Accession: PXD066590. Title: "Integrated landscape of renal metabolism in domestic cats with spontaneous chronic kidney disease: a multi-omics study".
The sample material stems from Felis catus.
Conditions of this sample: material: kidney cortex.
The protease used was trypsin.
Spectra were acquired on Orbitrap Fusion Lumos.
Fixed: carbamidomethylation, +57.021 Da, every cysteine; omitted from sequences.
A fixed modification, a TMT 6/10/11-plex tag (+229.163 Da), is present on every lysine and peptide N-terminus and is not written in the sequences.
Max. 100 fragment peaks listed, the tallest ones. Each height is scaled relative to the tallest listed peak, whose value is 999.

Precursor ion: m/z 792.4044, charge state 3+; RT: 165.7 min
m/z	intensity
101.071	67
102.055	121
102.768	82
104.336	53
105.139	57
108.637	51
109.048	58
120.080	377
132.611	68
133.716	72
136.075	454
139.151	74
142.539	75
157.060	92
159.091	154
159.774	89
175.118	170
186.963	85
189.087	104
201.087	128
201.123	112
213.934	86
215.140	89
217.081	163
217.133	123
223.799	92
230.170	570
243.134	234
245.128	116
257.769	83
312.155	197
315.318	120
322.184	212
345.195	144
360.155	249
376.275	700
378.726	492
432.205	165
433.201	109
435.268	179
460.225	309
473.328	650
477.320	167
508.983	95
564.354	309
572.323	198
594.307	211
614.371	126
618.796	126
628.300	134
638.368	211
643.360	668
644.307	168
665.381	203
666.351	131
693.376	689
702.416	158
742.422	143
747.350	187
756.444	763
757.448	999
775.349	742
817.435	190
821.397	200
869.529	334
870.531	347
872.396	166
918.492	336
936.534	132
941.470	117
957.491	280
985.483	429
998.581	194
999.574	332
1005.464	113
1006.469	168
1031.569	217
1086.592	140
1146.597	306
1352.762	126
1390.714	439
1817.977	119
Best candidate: DDPSMPLPFDLTDVVSELR [99%]
Modifications: only the fixed ones
Theoretical neutral mass: 2374.1929 Da
Precursor mass error: -0.7 ppm
Share of listed intensity explained: 30%
Source protein: Alpha-ketoglutarate-dependent dioxygenase FTO (FTO, A0ABI7W0K1)
Taxon: Felis catus
Measured neutral mass: 2374.191 Da
Order not fixed by the main ion series: P3-S4, P8-F9, V14-L18
Peak annotations: 175.118: y_1 +R | 702.416: y_6 | 817.435: y_7 +D | 918.492: y_8 +T | 1031.569: y_9 +L | 1146.597: y_10 +D | 1390.714: y_12 +PF | 345.195: b_1 +D | 460.225: b_2 +D | 644.307: b_4 +PS | 775.349: b_5 +M | 872.396: b_6 +P | 985.483: b_7 +L | 747.350: a_5 | 957.491: a_7 | 360.155: internal-PFD | 102.055: immonium E | 120.080: immonium F | 230.170: intact tag